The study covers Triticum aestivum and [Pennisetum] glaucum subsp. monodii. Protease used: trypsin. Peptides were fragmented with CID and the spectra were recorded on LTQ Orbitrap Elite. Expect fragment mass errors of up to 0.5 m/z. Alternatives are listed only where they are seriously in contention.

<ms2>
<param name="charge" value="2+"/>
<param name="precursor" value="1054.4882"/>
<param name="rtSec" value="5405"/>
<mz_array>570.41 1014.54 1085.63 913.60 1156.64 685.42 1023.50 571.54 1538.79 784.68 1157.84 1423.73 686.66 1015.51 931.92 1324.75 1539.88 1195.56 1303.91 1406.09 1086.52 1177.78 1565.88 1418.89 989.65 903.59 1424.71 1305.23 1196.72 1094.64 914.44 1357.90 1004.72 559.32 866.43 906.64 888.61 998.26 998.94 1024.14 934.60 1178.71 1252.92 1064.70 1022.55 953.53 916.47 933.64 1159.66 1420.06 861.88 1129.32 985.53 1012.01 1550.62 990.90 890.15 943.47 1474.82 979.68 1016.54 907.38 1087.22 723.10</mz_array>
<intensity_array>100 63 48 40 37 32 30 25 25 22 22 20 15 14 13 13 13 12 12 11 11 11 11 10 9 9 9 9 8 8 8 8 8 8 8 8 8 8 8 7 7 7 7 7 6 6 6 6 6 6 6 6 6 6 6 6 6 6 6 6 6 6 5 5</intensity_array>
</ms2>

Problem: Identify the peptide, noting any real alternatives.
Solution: VEQWM(+15.99)DFAATEVDPNIAR
Probability correct: 0.98

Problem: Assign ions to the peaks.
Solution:
  570.41 y5
  685.42 y6
  784.68 y7
  913.60 y8
  1014.54 y9
  1085.63 y10
  1156.64 y11
  1303.91 y12
  1418.89 y13
  1565.88 y14
  1023.50 b8
  1094.64 b9
  1195.56 b10
  1324.75 b11
  1423.73 b12
  1538.79 b13
  934.60 b7-H2O
  571.54 y5 M+1
  914.44 y8 M+1
  1015.51 y9 M+1
  1086.52 y10 M+1
  1157.84 y11 M+1
  1196.72 b10 M+1
  1420.06 y13 M+1
  1424.71 b12 M+1
  1539.88 b13 M+1

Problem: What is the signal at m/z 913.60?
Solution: The peak at m/z 913.60 is y8: the last 8 residues (EVDPNIAR), charge 1+.

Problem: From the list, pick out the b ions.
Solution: b8, b9, b10, b11, b12 and b13.

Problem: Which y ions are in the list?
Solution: y5, y6, y7, y8, y9, y10, y11, y12, y13 and y14.